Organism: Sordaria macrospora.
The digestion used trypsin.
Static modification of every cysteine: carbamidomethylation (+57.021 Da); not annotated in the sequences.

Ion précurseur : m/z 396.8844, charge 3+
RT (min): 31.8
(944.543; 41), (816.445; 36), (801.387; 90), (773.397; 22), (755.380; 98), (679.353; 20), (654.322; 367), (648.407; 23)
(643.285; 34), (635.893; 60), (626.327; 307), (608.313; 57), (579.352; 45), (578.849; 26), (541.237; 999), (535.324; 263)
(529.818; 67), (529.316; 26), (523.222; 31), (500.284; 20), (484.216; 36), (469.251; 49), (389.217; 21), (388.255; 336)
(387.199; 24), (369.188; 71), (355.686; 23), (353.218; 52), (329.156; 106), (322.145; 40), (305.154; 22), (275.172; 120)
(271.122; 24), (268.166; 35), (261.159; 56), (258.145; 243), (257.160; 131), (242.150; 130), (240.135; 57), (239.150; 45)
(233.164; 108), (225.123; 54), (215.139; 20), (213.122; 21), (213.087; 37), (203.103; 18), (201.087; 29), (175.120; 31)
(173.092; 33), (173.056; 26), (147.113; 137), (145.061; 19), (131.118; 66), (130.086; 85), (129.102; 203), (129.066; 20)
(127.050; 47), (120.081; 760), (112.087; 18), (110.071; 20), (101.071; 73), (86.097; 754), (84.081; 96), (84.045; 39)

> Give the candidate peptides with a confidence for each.
GDRPDLFLQK (confidence 0.99)

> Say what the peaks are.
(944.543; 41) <none>, (816.445; 36) <none>, (801.387; 90) <b(7)>, (773.397; 22) <a(7)>, (755.380; 98) <none>, (679.353; 20) <none>, (654.322; 367) <b(6)>, (648.407; 23) <y(5)>
(643.285; 34) <none>, (635.893; 60) <none>, (626.327; 307) <a(6)>, (608.313; 57) <none>, (579.352; 45) <none>, (578.849; 26) <none>, (541.237; 999) <b(5)>, (535.324; 263) <y(4)>
(529.818; 67) <none>, (529.316; 26) <none>, (523.222; 31) <b(5)-H2O>, (500.284; 20) <y(8)-NH3^2>, (484.216; 36) <internal-DRPD>, (469.251; 49) <none>, (389.217; 21) <internal-FLQ>, (388.255; 336) <y(3)>
(387.199; 24) <none>, (369.188; 71) <internal-DRP>, (355.686; 23) <none>, (353.218; 52) <none>, (329.156; 106) <b(3)>, (322.145; 40) <none>, (305.154; 22) <none>, (275.172; 120) <y(2)>
(271.122; 24) <b(5)^2>, (268.166; 35) <y(4)^2>, (261.159; 56) <internal-LF>, (258.145; 243) <y(2)-NH3>, (257.160; 131) <y(2)-H2O>, (242.150; 130) <internal-LQ>, (240.135; 57) <none>, (239.150; 45) <none>
(233.164; 108) <internal-LF-CO>, (225.123; 54) <none>, (215.139; 20) <none>, (213.122; 21) <none>, (213.087; 37) <internal-PD>, (203.103; 18) <none>, (201.087; 29) <none>, (175.120; 31) <none>
(173.092; 33) <none>, (173.056; 26) <b(2)>, (147.113; 137) <y(1)>, (145.061; 19) <a(2)>, (131.118; 66) <none>, (130.086; 85) <y(1)-NH3>, (129.102; 203) <y(1)-H2O>, (129.066; 20) <none>
(127.050; 47) <none>, (120.081; 760) <imm F>, (112.087; 18) <imm R-NH3>, (110.071; 20) <none>, (101.071; 73) <imm Q>, (86.097; 754) <imm L/I>, (84.081; 96) <imm K-NH3>, (84.045; 39) <imm Q-NH3>

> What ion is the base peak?
m/z 541.237: b(5), the first 5 residues (GDRPD), charge 1+.

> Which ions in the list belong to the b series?
b2, b3, b5, b6 and b7.